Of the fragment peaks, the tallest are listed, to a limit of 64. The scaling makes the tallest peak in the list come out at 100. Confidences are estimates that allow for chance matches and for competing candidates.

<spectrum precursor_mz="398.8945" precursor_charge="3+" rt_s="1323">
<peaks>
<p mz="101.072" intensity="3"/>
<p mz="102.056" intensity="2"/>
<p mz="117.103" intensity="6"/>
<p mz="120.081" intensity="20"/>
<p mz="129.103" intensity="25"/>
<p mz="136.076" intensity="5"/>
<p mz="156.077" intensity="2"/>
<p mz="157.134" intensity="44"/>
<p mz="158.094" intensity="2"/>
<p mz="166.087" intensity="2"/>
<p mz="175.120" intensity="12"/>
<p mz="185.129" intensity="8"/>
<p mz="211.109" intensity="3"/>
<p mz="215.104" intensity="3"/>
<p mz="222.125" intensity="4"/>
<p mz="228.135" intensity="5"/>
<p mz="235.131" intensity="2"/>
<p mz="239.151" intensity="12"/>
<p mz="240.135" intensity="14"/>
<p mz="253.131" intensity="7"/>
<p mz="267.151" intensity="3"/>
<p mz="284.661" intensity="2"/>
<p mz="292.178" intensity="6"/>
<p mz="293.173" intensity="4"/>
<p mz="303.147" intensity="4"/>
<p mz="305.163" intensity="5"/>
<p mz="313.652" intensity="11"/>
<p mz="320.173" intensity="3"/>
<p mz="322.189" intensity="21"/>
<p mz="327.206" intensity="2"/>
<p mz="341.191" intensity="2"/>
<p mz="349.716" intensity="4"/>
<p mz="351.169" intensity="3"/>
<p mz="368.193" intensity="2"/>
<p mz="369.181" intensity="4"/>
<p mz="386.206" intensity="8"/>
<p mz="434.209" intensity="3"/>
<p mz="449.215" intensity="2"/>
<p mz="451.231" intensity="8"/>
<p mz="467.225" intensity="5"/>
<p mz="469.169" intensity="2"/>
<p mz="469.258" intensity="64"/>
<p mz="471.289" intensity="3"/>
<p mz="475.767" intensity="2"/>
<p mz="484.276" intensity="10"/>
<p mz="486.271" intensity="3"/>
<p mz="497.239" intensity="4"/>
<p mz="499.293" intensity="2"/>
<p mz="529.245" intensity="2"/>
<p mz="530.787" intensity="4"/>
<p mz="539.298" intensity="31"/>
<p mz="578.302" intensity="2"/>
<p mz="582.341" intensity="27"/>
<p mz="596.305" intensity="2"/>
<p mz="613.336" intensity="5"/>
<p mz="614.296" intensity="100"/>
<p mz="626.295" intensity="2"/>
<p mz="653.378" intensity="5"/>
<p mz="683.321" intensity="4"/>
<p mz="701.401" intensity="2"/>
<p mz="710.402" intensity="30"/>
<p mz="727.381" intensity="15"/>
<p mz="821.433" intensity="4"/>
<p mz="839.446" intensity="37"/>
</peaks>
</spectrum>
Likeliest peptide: VQKEGALFFR (99%)
Chemical formula: C56H87N15O14
Calculated mass: 1193.6557 Da
Precursor error: +5.0 ppm
Backbone bonds with an ion: 8 of 9
Observed mass: 1193.662 Da
Assignments:
m/z 101.072: imm Q
m/z 102.056: imm E
m/z 120.081: imm F
m/z 157.134: internal-AL-28
m/z 158.094: y1-17
m/z 175.120: y1
m/z 185.129: internal-AL
m/z 211.109: b2-17
m/z 228.135: b2
m/z 235.131: y3^2+
m/z 305.163: y2-17
m/z 322.189: y2
m/z 368.193: internal-QKE-18
m/z 386.206: internal-QKE
m/z 469.258: y3
m/z 475.767: y8-17^2+
m/z 484.276: y8^2+
m/z 539.298: y9-18^2+
m/z 582.341: y4
m/z 596.305: b6-17
m/z 613.336: b6
m/z 653.378: y5
m/z 710.402: y6
m/z 821.433: y7-18
m/z 839.446: y7

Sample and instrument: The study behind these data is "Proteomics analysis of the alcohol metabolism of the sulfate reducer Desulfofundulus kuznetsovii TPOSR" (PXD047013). Origin (species): Desulfofundulus sp. TPOSR. The sample: strain: TPOSR (DSM 110707); genome: GCF_011393055.1; material: cells; treatment: methanol (20 mM) as electron donor; time: mid-exponential phase. The enzyme used for digestion was trypsin. Fragmentation by HCD; spectra measured on Orbitrap Exploris 480.